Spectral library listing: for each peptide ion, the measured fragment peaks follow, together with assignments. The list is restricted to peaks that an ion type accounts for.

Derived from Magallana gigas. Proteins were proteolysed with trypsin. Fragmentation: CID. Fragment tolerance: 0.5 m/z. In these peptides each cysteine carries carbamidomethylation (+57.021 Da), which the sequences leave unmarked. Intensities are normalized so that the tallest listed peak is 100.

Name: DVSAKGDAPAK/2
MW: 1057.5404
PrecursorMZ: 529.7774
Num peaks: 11
315.23 7 y3
386.29 20 y4
422.86 31 y9 2+
472.35 28 y10 2+
501.46 17 y5 or b5
520.49 100 p-H2O 2+
558.17 15 y6 or b6
673.27 17 b7
674.31 9 b7 isotope
686.31 13 y7
844.38 9 y9
Posterior probability: 99%